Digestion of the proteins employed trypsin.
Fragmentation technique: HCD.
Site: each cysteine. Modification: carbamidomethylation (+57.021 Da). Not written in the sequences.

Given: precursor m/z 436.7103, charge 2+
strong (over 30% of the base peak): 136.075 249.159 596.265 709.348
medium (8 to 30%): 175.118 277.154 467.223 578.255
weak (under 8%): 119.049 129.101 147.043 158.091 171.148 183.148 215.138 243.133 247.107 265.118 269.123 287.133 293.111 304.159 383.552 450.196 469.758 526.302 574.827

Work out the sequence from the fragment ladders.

The precursor appears at m/z 436.7103 with charge 2+; its neutral mass is 871.406 Da.

y-ion ladder, read starting at the C-terminus, from H2O plus a proton (19.018):
y1 175.118: +156.100 = R
y2 304.159: +129.041 = E
y3 467.223: +163.064 = Y
y4 596.265: +129.042 = E
y5 709.348: +113.083 = L/I
Intact peptide (MH+) less the final y ion: 163.07 = Y

Spectrum assigned to YLEYER (calc. 871.408 Da). Note that the steps do not separate L from I.

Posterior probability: 99%
Fragment annotation: 136.075 immonium Y, 158.091 y(1)-NH3+, 175.118 y(1)+, 215.138 internal-LE-CO, 243.133 internal-LE, 249.159 a(2)+, 265.118 internal-EY-CO, 277.154 b(2)+, 287.133 y(2)-NH3+, 293.111 internal-EY, 304.159 y(2)+, 450.196 y(3)-NH3+, 467.223 y(3)+, 578.255 y(4)-H2O+, 596.265 y(4)+, 709.348 y(5)+